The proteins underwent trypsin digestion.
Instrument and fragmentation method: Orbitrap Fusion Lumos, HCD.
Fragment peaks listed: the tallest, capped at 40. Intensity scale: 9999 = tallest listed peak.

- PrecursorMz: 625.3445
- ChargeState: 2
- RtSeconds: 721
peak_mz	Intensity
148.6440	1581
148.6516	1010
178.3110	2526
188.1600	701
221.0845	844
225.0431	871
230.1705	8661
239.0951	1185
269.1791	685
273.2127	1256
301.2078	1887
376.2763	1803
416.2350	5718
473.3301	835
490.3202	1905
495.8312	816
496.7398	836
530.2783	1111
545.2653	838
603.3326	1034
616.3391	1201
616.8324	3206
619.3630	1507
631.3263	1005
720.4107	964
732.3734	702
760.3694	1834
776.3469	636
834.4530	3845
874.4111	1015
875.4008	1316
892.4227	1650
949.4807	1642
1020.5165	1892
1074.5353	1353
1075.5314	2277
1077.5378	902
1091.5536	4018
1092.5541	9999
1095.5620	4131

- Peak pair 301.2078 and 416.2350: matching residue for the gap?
  Difference 115.0272, in line with aspartate (D) (residue mass 115.0269).

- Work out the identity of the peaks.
  376.28 y(1) +K[TMT6plex]; 490.32 y(2) +N; 619.36 y(3) +E; 720.41 y(4) +T; 834.45 y(5) +N; 949.48 y(6) +D; 301.21 b(1) +[TMT6plex]-A; 416.24 b(2) +D; 530.28 b(3) +N; 631.33 b(4) +T; 760.37 b(5) +E; 874.41 b(6) +N; 273.21 a(1); 603.33 a(4); 732.37 a(5); 616.34 p-H2O(2+); 616.83 p-NH3(2+); 230.17 tag ion

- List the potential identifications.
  {"[TMT6plex]-ADNTENK[TMT6plex]": 0.99}

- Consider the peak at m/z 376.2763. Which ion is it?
  It is y(1) at m/z 376.2763: the last residue (K), charge 1+.

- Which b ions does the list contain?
  b1, b2, b3, b4, b5 and b6.